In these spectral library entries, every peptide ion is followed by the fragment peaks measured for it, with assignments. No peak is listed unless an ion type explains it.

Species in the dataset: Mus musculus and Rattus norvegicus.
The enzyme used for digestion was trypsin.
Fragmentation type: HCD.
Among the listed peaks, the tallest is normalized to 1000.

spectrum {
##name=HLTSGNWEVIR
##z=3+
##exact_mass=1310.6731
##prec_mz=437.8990
Peak	MZ	INTENSITY	assignment
1	175.120	1000	y1
2	159.092	667	W immonium
3	387.273	612	y3
4	110.072	363	H immonium
5	516.316	360	y4
6	251.151	339	b2
7	288.205	299	y2
8	223.156	212	a2
9	610.294	178	b6
10	498.307	133	y4-H2O
11	158.093	126	y1-NH3
12	271.178	105	y2-NH3
}
Conf.: firm, 99%

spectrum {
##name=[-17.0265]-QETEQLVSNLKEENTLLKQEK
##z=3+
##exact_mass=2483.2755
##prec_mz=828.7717
Peak	MZ	INTENSITY	assignment
1	837.463	1000	y14 2+
2	886.995	836	y15 2+
3	453.163	656	b4-H2O
4	943.539	560	y16 2+
5	599.234	492	b5
6	471.174	477	b4
7	342.131	471	b3
8	129.103	460	y1-H2O
9	231.099	443	ET internal
10	712.317	440	b6
11	532.311	392	y4
12	359.158	377	TEQ internal
13	645.396	292	y5
14	404.216	279	y3
15	258.109	278	EQ internal
16	999.061	273	y17-NH3 2+
17	213.088	234	a2
18	581.221	232	b5-H2O
19	1231.660	228	y10
20	1007.569	223	y17 2+
21	878.487	219	y15-NH3 2+
22	324.120	218	b3-H2O
23	680.383	191	y11 2+
24	240.099	189	EQ-H2O internal
25	102.056	184	E immonium
26	202.083	183	SN internal
27	386.201	162	y3-H2O
28	341.146	161	TEQ-H2O internal
29	387.190	156	y3-NH3
30	758.480	151	y6
31	101.072	148	Q immonium
32	241.082	145	b2
33	973.580	145	y8
}
Conf.: firm, 99%

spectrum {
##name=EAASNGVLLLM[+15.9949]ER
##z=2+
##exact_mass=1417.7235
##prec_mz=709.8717
Peak	MZ	INTENSITY	assignment
1	790.453	1000	y6
2	726.455	744	y6-CH4SO
3	677.370	477	y5
4	564.282	429	y4
5	201.088	427	b2
6	175.120	396	y1
7	946.541	365	y8
8	882.549	345	y8-CH4SO
9	173.093	291	a2
10	512.210	262	b6-H2O
11	613.374	253	y5-CH4SO
12	451.201	252	y3
13	996.590	234	y9-CH4SO
14	500.283	210	y4-CH4SO
15	1147.612	201	y10
16	1060.577	175	y9
17	889.517	167	y7
18	183.077	148	b2-H2O
19	341.148	141	b4-H2O
20	159.077	139	AS internal
21	272.125	136	b3
22	254.114	134	b3-H2O
23	825.517	132	y7-CH4SO
}
Conf.: firm, 99%

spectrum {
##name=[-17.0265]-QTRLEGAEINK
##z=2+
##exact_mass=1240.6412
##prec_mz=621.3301
Peak	MZ	INTENSITY	assignment
1	868.420	1000	b8
2	129.103	912	y1-H2O
3	261.157	366	y2
4	981.501	331	b9
5	147.113	281	y1
6	1095.550	198	b10
7	739.374	184	b7
8	130.087	164	y1-NH3
9	244.129	158	y2-NH3
10	953.504	143	a9
11	840.425	135	a8
12	611.314	105	b5
13	374.241	104	y3
14	668.339	104	b6
15	102.056	98	E immonium
16	612.817	78	prec-NH3 2+
17	228.135	58	IN internal
18	631.337	54	y6
19	1067.551	47	a10
20	243.145	43	y2-H2O
}
Conf.: firm, 99%

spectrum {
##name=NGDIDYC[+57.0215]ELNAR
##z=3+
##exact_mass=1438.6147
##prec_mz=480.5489
Peak	MZ	INTENSITY	assignment
1	136.076	1000	Y immonium
2	473.285	898	y4
3	602.329	826	y5
4	360.201	565	y3
5	133.044	474	C(cam) immonium
6	175.120	424	y1
7	287.100	376	b3
8	762.358	340	y6
9	172.073	302	b2
10	515.211	239	b5
11	102.056	234	E immonium
12	201.124	225	DI-CO internal
13	584.318	179	y5-H2O
14	229.122	166	DI internal
15	158.093	164	y1-NH3
16	246.156	148	y2
17	343.173	130	y3-NH3
18	290.083	111	C[+57.0215]E internal
19	400.181	91	b4
}
Conf.: firm, 99%